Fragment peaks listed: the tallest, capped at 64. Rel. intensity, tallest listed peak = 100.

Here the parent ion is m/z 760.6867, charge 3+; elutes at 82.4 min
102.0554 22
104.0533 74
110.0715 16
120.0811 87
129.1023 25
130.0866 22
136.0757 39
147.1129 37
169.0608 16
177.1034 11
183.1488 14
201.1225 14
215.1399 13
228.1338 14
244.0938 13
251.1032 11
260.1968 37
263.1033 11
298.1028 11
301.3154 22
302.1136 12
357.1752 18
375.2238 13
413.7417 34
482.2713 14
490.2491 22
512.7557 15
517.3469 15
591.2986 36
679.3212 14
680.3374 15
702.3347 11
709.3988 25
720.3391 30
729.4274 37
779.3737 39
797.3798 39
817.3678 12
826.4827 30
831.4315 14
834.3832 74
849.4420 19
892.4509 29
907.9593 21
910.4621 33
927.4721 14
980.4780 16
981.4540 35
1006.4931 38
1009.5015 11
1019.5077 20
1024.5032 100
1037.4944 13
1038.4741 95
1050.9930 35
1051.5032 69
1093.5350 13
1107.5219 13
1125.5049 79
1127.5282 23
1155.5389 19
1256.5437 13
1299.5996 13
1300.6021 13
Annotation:
y(1)	147.1129
y(2)	260.1968
y(3)	375.2238
y(4)	490.2491
y(5)	591.2986
y(6)	720.3391
y(7)	834.3832
y(8)	981.4540
y(9)	1038.4741
y(10)	1125.5049
y(11)	1256.5437
b(7)	797.3798
b(8)	910.4621
b(9)	1024.5032
b(9)²⁺	512.7557
b(10)	1155.5389
b(12)	1299.5996
y(1)-H2O	129.1023
y(1)-NH3	130.0866
y(6)-H2O	702.3347
b(2)-H2O	169.0608
b(3)-H2O	298.1028
b(7)-H2O	779.3737
b(8)-H2O	892.4509
b(9)-H2O	1006.4931
a(1)	102.0554
internal IN	228.1338
internal NE	244.0938
internal PRID	482.2713
internal PRIDIN	709.3988
imm(M)	104.0533
imm(F)	120.0811
b(12)+i	1300.6021
Top hit: EGEPRIDINMSGFNETDDLK
Estimated confidence: high, 99%
Error: +0.3 ppm; Matched intensity: 65%; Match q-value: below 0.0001; From protein: Plastin-3 (Pls3, Q99K51); Taxon: Mus musculus; Precursor neutral mass: 2279.038 Da

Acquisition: This sample is of Mus musculus origin. The sample: strain: C57BL/10J; extract: SDS lysate, MED FASP LysC and trypsin digest. Cleaved with trypsin. Which instrument and fragmentation? Q Exactive HF and HCD.